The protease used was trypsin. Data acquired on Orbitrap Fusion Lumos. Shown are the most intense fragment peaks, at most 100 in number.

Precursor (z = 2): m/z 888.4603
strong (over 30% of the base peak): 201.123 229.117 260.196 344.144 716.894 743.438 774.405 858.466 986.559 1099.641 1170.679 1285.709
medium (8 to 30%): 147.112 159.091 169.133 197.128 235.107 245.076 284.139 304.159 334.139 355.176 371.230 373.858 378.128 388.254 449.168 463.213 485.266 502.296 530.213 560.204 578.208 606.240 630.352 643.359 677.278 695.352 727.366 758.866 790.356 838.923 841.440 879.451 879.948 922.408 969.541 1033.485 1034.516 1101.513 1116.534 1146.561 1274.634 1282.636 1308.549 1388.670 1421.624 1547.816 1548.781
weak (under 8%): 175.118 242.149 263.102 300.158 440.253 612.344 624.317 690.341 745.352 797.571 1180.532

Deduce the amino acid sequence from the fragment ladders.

The precursor's neutral mass is 1774.906 Da, given m/z 888.4603 and charge 2+.

Stepping through the y ions from the C-terminus, beginning from water plus a proton (19.018):
y1 147.112: +128.094 = K
y2 260.196: +113.084 = L/I
y3 388.254: +128.058 = Q
y4 502.296: +114.042 = N
y5 630.352: +128.056 = Q
y6 743.438: +113.086 = L/I
y7 858.466: +115.028 = D
y8 986.559: +128.093 = K
y9 1099.641: +113.082 = L/I
y10 1170.679: +71.038 = A
y11 1285.709: +115.030 = D
y13 1547.816: +262.107 = tentatively D + F, order unknown
From the last y ion up to MH+: 228.10 = tentatively D + L/I, or E + V, or M + P, or N + N, order unknown

Start at 1.007 (a proton) and follow the b series from the N-terminus:
b2 229.117: +228.110 = tentatively D + L/I, or E + V, or M + P, order unknown
b3 344.144: +115.027 = D
b5 606.240: +262.096 = tentatively D + F, or M + M, order unknown
b6 677.278: +71.038 = A
b7 790.356: +113.078 = L/I
b9 1033.485: +243.129 = tentatively D + K, or R + S, order unknown
b10 1146.561: +113.076 = L/I
b11 1274.634: +128.073 = Q
b12 1388.670: +114.036 = N
From the last b ion to the whole peptide (MH+ - H2O): 369.23 = a gap that this step does not resolve

Joining the ladders at b 344.144 and y 1285.709: 147.07 = F

Result: <228.110>DFDALKDLQNQLK, incomplete where a mass is shown. Read L as L or I.

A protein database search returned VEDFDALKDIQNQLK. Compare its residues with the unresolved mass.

- VE: calculated 228.111, observed 228.110
Its calculated mass is 1774.910 Da, and the precursor gives 1774.906.

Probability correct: 99%
Assigned peaks: 147.112 y1, 260.196 y2, 388.254 y3, 502.296 y4, 630.352 y5, 743.438 y6, 858.466 y7, 986.559 y8, 1099.641 y9, 1170.679 y10, 1285.709 y11, 643.359 y11^2, 716.894 y12^2, 1547.816 y13, 774.405 y13^2, 838.923 y14^2, 229.117 b2, 344.144 b3, 606.240 b5, 677.278 b6, 790.356 b7, 1033.485 b9, 1146.561 b10, 1274.634 b11, 1388.670 b12, 758.866 b13^2, 371.230 y3-NH3, 485.266 y4-NH3, 841.440 y7-NH3, 969.541 y8-NH3, 201.123 a2, 879.451 prec-H2O^2, 879.948 prec-NH3^2, 235.107 DF-CO internal, 242.149 IQ internal, 245.076 ED internal, 263.102 DF internal, 334.139 FDA internal, 378.128 DFD internal, 449.168 DFDA internal